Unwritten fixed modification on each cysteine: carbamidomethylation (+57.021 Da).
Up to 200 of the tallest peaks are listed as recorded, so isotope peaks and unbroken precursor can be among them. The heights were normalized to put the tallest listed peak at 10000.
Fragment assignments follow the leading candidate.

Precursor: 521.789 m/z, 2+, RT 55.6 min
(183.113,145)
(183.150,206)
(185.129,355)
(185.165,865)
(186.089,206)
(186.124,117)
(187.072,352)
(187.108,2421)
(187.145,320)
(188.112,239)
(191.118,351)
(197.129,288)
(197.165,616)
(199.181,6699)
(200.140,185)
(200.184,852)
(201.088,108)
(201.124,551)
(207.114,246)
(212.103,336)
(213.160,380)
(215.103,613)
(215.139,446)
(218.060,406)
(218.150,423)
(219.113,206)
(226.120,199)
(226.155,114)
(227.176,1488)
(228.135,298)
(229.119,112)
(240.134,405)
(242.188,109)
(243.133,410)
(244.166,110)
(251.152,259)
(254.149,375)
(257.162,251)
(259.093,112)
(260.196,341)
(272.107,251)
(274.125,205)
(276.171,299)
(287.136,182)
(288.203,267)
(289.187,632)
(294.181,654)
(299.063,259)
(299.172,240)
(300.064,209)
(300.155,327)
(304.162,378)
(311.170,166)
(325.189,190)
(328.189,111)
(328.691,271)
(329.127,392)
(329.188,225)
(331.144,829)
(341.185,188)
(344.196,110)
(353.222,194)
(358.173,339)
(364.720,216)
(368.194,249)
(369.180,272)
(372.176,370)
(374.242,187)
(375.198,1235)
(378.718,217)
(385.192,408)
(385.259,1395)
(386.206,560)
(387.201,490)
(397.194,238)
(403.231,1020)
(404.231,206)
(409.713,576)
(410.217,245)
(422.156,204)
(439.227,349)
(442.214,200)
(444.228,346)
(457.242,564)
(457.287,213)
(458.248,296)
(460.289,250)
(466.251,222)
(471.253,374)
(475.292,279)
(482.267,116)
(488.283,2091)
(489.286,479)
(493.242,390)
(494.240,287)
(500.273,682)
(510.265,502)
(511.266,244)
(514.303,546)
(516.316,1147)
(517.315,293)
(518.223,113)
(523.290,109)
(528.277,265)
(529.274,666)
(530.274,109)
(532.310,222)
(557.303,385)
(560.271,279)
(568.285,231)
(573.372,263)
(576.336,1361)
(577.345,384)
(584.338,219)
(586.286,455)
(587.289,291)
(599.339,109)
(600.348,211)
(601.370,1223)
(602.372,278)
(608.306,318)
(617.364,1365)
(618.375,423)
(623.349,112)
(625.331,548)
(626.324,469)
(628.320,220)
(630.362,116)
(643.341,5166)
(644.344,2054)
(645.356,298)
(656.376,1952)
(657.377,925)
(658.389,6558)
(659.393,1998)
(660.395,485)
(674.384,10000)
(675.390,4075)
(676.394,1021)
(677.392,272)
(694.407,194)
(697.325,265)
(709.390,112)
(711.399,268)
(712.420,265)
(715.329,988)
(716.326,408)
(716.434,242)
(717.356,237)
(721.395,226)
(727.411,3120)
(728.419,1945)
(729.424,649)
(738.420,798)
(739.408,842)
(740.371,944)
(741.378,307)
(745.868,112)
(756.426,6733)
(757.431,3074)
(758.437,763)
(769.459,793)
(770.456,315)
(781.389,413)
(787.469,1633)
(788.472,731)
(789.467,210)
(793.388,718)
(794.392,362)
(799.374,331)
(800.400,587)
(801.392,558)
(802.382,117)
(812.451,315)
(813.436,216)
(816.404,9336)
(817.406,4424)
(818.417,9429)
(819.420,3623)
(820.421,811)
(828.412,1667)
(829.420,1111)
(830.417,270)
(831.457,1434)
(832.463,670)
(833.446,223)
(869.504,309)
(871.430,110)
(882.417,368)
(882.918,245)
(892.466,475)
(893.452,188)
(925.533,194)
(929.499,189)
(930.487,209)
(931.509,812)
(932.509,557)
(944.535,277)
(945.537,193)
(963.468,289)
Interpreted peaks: {"816.404": "y6", "199.181": "a2", "817.406": "y6 13C", "656.376": "y5", "227.176": "b2", "375.198": "b6++", "657.377": "y5 13C", "200.184": "a2 13C", "294.181": "y2", "510.265": "y4-H2O", "387.201": "b3", "799.374": "y6-NH3", "276.171": "y2-H2O", "328.691": "y5++", "528.277": "y4", "511.266": "y4-H2O 13C", "929.499": "y7"}
Match: LLCKFSFK
Assignment confidence: fair
Probable co-eluting peptide: DVIEEYFK, charge 2, m/z 521.76; its peaks: b2 215.103, y3 457.242, y4 586.286, y5 715.329, y6 828.412

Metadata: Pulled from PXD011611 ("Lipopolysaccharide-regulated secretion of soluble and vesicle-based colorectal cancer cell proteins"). The origin of the sample is Homo sapiens. Sample conditions: health: colorectal cancer. Digestion: trypsin. The spectra come from Q Exactive, and fragmentation was by HCD.